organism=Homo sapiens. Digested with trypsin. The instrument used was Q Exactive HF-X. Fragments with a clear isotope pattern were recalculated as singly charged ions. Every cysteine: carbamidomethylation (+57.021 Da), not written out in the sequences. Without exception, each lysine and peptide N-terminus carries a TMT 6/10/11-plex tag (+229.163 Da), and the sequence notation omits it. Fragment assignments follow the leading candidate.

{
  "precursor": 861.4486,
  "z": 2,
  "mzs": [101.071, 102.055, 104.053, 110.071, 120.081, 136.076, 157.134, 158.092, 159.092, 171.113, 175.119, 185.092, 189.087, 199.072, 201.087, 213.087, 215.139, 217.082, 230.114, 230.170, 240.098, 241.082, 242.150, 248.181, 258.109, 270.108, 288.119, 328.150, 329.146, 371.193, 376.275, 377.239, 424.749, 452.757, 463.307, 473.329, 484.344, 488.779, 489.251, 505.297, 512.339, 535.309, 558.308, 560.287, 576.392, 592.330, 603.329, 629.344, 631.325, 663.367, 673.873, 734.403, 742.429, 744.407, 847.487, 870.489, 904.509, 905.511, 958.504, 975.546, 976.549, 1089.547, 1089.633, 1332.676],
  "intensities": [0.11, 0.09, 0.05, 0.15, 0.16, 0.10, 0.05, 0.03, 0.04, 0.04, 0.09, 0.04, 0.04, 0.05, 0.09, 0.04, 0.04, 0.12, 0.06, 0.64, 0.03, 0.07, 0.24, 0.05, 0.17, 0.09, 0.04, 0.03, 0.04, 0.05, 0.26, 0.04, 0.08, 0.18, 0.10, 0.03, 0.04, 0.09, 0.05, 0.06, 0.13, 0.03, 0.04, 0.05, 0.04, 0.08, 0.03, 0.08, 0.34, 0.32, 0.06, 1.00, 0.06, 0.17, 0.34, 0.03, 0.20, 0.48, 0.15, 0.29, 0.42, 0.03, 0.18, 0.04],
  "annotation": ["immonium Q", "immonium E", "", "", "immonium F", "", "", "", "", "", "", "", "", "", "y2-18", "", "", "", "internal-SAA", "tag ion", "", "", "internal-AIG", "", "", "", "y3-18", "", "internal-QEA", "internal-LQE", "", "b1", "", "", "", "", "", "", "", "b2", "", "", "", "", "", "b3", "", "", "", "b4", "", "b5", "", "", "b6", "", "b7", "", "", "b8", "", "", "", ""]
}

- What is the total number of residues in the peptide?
  15 amino acid residues.

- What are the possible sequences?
  FQSAAIGALQEASEA - 99%

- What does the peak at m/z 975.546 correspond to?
  m/z 975.546 is identified as b8, representing the first 8 residues (FQSAAIGA), charge 1+.

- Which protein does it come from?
  Histone H3.3 (H3-3A, P84243), residues 85 to 99; the same sequence is also encoded elsewhere (other genes: 2).

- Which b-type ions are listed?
  b1, b2, b3, b4, b5, b6, b7 and b8.